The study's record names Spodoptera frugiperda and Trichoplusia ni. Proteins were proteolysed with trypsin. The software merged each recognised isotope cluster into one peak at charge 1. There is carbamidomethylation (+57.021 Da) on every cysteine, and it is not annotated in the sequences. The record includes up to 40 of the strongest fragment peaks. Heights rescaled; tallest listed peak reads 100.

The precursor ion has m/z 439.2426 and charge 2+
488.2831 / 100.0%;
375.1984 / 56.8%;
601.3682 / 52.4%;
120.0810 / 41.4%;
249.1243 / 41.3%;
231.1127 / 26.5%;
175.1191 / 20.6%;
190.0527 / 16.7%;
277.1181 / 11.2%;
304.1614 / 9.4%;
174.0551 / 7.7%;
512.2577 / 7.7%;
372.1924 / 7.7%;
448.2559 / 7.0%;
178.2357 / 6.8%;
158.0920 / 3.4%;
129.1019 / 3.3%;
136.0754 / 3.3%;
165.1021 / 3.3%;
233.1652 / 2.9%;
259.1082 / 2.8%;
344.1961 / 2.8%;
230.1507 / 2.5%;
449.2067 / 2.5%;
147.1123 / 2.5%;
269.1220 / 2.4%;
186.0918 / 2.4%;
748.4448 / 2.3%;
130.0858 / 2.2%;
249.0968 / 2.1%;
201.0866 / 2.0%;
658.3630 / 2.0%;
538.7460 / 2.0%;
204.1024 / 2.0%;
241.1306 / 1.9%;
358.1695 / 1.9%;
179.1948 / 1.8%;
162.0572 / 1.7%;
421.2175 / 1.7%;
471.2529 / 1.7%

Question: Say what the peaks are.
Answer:
- y1, 175.12
- y2, 304.16
- y3, 375.20
- y4, 488.28
- y5, 601.37
- b2, 277.12
- y1-NH3, 158.09
- y3-NH3, 358.17
- y4-NH3, 471.25
- b2-H2O, 259.11
- b3-H2O, 372.19
- a2, 249.12
- internal AE, 201.09
- immonium F, 120.08

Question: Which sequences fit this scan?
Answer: EFILAER (99%)

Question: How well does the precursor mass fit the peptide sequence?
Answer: The deviation from the calculated m/z of 439.2425 is +0.1 ppm.

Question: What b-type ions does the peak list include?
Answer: b2.

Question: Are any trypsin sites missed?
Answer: Missed cleavages: none.